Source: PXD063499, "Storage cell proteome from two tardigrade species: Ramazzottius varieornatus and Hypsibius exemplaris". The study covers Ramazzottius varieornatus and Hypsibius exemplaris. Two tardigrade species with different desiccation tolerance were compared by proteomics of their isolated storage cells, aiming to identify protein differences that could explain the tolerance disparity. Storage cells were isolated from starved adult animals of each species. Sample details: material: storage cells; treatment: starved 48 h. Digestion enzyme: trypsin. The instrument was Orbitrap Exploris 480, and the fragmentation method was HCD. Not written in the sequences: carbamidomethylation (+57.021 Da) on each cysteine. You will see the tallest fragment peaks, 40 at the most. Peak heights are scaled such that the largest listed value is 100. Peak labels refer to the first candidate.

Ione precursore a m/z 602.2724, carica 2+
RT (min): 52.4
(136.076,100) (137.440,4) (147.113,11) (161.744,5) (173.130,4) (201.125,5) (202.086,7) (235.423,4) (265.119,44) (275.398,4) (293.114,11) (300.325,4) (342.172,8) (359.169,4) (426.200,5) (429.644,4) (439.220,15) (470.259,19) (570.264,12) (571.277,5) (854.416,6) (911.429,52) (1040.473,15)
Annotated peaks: 147.113 y1+, 439.220 y3+, 570.264 y4+, 342.172 y5++, 854.416 y7+, 911.429 y8+, 1040.473 y9+, 293.114 b2+, 265.119 a2+, 136.076 imm Y
Candidates, best first:
* YEGGNLMYEK, 99%
Elemental formula: C53H78N12O18S; Calculated mass: 1202.5278 Da; Precursor error: +2.1 ppm; Share of listed intensity explained: 79%; Bond coverage: 7 of 9; Protein match: glutamate dehydrogenase [NAD(P)(+)] (RvY_13295-1, A0A1D1VP89); Protein positions: 382-391; Organism: Ramazzottius varieornatus; Observed mass: 1202.530 Da; Order taken from the database: G4-N5, Y8-E9